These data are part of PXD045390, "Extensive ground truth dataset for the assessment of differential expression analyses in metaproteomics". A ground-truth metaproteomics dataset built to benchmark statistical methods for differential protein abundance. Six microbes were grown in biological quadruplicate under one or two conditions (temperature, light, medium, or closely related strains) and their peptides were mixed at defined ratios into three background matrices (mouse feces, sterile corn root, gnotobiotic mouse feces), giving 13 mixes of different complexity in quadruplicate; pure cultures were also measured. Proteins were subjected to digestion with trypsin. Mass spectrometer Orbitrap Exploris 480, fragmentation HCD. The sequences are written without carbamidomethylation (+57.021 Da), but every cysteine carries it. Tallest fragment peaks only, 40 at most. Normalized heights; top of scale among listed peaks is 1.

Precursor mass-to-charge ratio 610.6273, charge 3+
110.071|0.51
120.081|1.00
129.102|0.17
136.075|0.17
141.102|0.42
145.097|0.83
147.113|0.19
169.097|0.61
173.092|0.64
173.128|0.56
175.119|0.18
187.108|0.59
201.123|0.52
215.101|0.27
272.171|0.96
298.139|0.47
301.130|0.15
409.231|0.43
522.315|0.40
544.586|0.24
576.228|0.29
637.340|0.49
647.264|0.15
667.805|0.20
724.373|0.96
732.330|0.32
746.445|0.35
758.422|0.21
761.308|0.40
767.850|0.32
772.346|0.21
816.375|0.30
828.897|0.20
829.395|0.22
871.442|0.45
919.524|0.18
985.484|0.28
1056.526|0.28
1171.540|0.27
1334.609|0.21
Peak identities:
* 147.113 = y1 +K
* 772.346 = y14++
* 828.897 = y15++ +L
* 173.092 = b2 +TA
* 129.102 = y1-H2O
* 145.097 = a2
* 110.071 = imm H
* 829.395 = y15++ M+1
Sequence: TALNGALHDAMQDGTWK selected as M+1
ID confidence: 60%
Measured neutral mass: 1828.860 Da (M+1 peak)
Further peaks fit a co-eluting peptide: LSPAEYDANFSDLHPR/3 at m/z 611.29, with y1 175.119, b2 201.123, y2 272.171, y3 409.231, y4 522.315, y5 637.340, y6 724.373, y7 871.442, y8 985.484, y9 1056.526, y11 1334.609